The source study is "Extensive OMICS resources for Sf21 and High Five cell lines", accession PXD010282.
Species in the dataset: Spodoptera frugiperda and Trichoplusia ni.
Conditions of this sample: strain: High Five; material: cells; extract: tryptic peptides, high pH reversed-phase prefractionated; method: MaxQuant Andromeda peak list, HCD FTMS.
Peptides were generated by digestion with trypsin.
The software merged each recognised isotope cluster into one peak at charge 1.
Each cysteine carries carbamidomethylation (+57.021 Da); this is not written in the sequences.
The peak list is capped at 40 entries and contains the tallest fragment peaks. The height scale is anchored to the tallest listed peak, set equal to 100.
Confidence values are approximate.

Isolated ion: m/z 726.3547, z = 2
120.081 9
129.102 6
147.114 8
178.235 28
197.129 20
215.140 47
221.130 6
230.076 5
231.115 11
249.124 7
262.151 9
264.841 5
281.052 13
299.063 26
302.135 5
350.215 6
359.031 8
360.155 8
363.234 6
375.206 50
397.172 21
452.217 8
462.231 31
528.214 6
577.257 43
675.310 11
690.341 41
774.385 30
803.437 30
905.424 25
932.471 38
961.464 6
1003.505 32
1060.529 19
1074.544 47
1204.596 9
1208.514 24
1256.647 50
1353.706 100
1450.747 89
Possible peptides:
#1 FTEAAELIN(deam)AESR - 99%
Modified residues: deamidation on N9; Chemical formula: C62H98N16O24; Calculated monoisotopic mass: 1450.6940 Da; Matched intensity: 30%; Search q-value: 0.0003
Peaks accounted for:
ion	m/z
y10	1074.544
y5	577.257
y6	690.341
y8	932.471
y9	1003.505
y4	462.231
b2-18	231.115
y2	262.151
F immonium	120.081
b3-18	360.155
b2	249.124
a2	221.130
internal TEA	302.135